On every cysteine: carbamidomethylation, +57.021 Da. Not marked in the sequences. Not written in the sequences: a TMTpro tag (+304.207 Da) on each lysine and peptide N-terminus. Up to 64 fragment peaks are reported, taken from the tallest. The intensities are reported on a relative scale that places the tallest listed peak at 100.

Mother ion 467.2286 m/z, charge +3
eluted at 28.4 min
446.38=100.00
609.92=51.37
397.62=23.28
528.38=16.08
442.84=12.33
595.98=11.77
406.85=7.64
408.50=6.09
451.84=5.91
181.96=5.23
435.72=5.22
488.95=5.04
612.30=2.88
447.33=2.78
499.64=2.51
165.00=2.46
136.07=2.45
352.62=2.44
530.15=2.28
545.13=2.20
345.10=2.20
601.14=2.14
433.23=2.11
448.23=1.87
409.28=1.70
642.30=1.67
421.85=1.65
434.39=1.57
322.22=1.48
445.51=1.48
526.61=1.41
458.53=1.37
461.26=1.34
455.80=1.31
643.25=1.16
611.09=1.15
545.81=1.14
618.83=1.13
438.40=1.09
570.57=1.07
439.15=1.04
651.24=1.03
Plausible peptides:
* QHYHQGYY [0.99]
Modified residues: only the fixed ones
Formula: C59[13C]7H87N15[15N]2O17
Precursor mass error: -0.1 ppm
Share of listed intensity explained: 30%
Bonds covered: 5 of 7
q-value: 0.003
Source protein: Heterogeneous nuclear ribonucleoprotein U (Hnrnpu, Q8VEK3)
Protein positions: 793-800
Protein's organism: Mus musculus
Precursor neutral mass: 1398.664 Da
Identified fragments:
136.07 → Y immonium
181.96 → y1
345.10 → y2
433.23 → b1
435.72 → b4++
499.64 → b5++
528.38 → b6++
530.15 → y4
609.92 → b7++

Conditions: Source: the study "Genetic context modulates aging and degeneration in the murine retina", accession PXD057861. Taxon: Mus musculus. The proteins were cleaved with trypsin. Instrument and fragmentation method: Orbitrap Eclipse, CID. Fragment m/z values are accurate only to about 0.5.